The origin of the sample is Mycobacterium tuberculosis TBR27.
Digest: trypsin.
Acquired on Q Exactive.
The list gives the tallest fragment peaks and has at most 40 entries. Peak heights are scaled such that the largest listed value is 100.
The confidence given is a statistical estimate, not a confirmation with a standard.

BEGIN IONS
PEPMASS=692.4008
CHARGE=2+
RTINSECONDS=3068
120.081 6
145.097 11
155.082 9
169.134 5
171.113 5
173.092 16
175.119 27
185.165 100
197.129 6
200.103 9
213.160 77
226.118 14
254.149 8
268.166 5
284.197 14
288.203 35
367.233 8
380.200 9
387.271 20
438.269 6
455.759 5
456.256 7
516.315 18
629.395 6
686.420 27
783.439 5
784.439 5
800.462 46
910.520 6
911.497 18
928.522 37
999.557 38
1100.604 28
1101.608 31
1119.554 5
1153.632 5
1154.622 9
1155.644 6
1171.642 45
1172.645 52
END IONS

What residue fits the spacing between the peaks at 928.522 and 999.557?
The two peaks differ by 71.035; this matches alanine (A), residue mass 71.037.

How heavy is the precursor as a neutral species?
1382.787 Da, which is the difference m/z − 1.00728 multiplied by 2.

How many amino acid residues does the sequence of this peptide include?
The peptide is 13 residues long.

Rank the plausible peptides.
LVATAQNGLEVLR 99%

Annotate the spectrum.
a2+ at 185.17; b2+ at 213.16; y11+ iso1 at 1172.65; y7+ at 800.46; y11+ at 1171.64; y9+ at 999.56; y8+ at 928.52; y2+ at 288.20; y10+ iso1 at 1101.61; y10+ at 1100.60; y1+ at 175.12; y6+ at 686.42; y3+ at 387.27; y8-NH3+ at 911.50; y4+ at 516.32; internal AT at 173.09; b3+ at 284.20; internal AT-CO at 145.10; internal AQ at 200.10; internal AT-H2O at 155.08; y11-NH3+ at 1154.62; b4-H2O+ at 367.23; y8-NH3++ at 456.26; y11-NH3+ iso1 at 1155.64; y5+ at 629.40; b5-H2O+ at 438.27; y8-H2O++ at 455.76; internal VA at 171.11; y11-H2O+ at 1153.63; y7-NH3+ iso1 at 784.44; y7-NH3+ at 783.44